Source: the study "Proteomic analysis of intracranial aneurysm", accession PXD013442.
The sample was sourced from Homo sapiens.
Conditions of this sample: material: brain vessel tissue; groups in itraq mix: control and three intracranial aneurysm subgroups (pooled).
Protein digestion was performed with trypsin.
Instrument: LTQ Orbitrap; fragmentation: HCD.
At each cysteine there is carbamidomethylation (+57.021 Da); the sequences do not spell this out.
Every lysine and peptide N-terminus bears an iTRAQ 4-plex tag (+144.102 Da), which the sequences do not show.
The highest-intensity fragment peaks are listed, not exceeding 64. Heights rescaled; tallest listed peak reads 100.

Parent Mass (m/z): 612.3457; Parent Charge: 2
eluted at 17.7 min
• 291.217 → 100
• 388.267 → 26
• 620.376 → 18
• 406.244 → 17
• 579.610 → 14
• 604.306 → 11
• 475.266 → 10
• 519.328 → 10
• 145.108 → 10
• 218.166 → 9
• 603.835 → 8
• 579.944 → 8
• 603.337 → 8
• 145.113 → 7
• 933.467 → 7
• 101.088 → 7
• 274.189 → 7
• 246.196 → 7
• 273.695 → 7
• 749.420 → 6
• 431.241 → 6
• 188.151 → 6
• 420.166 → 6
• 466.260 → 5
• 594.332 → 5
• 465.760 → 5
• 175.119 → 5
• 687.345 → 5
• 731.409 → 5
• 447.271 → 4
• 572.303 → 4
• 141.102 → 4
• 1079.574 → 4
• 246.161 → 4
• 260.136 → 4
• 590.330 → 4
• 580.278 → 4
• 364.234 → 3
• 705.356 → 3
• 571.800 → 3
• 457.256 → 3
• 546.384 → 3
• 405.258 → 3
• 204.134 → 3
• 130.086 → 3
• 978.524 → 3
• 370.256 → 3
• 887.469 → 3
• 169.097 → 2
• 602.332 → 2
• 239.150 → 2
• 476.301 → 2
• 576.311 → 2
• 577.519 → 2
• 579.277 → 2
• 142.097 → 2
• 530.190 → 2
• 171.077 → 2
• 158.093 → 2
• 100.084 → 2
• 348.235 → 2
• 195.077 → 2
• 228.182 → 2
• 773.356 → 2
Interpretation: TTQETIDK
Estimated probability: 90%
Competing matches: nothing close
Modified residues: only the fixed ones
Precursor mass error: +9.8 ppm
Explained intensity: 54%
Cleavages seen: 6 of 7
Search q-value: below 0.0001
Protein match: Adipogenesis regulatory factor (ADIRF, Q15847)
Location: 49-56
Precursor neutral mass: 1222.677 Da
Ion assignments:
• 291.217 → 100 <y1+>
• 388.267 → 26 <?>
• 620.376 → 18 <y4+>
• 406.244 → 17 <y2+>
• 579.610 → 14 <?>
• 604.306 → 11 <b4+>
• 475.266 → 10 <b3+>
• 519.328 → 10 <y3+>
• 145.108 → 10 <?>
• 218.166 → 9 <a1+>
• 603.835 → 8 <p-NH3++>
• 579.944 → 8 <?>
• 603.337 → 8 <p-H2O++>
• 145.113 → 7 <?>
• 933.467 → 7 <b7+>
• 101.088 → 7 <?>
• 274.189 → 7 <y1-NH3+>
• 246.196 → 7 <?>
• 273.695 → 7 <?>
• 749.420 → 6 <y5+>
• 431.241 → 6 <?>
• 188.151 → 6 <?>
• 420.166 → 6 <?>
• 466.260 → 5 <?>
• 594.332 → 5 <?>
• 465.760 → 5 <?>
• 175.119 → 5 <?>
• 687.345 → 5 <b5-H2O+>
• 731.409 → 5 <y5-H2O+>
• 447.271 → 4 <a3+>
• 572.303 → 4 <?>
• 141.102 → 4 <?>
• 1079.574 → 4 <?>
• 246.161 → 4 <b1+>
• 260.136 → 4 <?>
• 590.330 → 4 <?>
• 580.278 → 4 <?>
• 364.234 → 3 <?>
• 705.356 → 3 <b5+>
• 571.800 → 3 <?>
• 457.256 → 3 <b3-H2O+>
• 546.384 → 3 <?>
• 405.258 → 3 <?>
• 204.134 → 3 <?>
• 130.086 → 3 <?>
• 978.524 → 3 <y7+>
• 370.256 → 3 <?>
• 887.469 → 3 <?>
• 169.097 → 2 <?>
• 602.332 → 2 <?>
• 239.150 → 2 <?>
• 476.301 → 2 <?>
• 576.311 → 2 <a4+>
• 577.519 → 2 <?>
• 579.277 → 2 <?>
• 142.097 → 2 <?>
• 530.190 → 2 <?>
• 171.077 → 2 <?>
• 158.093 → 2 <?>
• 100.084 → 2 <?>
• 348.235 → 2 <?>
• 195.077 → 2 <?>
• 228.182 → 2 <?>
• 773.356 → 2 <?>